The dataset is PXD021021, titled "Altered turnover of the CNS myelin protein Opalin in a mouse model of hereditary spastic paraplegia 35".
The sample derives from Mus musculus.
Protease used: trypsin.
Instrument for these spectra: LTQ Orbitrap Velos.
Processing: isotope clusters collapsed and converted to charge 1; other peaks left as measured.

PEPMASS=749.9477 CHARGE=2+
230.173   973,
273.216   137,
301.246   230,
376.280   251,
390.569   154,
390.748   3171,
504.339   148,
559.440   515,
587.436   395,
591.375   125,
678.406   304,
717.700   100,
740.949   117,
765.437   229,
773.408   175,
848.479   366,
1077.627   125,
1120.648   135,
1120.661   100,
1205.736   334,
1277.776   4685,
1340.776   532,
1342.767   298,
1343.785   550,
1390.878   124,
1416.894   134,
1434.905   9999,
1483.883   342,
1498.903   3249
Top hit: (tmt)-K(tmt)M(ox)SSSGAK(tmt) (confidence 90%)
Precursor mass error: +1.0 ppm; Matched intensity: 24%; From protein: 2',3'-cyclic-nucleotide 3'-phosphodiesterase (Cnp, P16330); Protein's organism: Mus musculus
Ion assignments:
230.173   973 (cleaved tag),
273.216   137 (none),
301.246   230 (none),
376.280   251 (y1),
390.569   154 (none),
390.748   3171 (none),
504.339   148 (y3),
559.440   515 (a1),
587.436   395 (b1),
591.375   125 (y4),
678.406   304 (y5),
717.700   100 (none),
740.949   117 (precursor-18^2),
765.437   229 (y6),
773.408   175 (none),
848.479   366 (y7-64),
1077.627   125 (none),
1120.648   135 (none),
1120.661   100 (none),
1205.736   334 (none),
1277.776   4685 (none),
1340.776   532 (none),
1342.767   298 (none),
1343.785   550 (none),
1390.878   124 (none),
1416.894   134 (none),
1434.905   9999 (none),
1483.883   342 (none),
1498.903   3249 (precursor)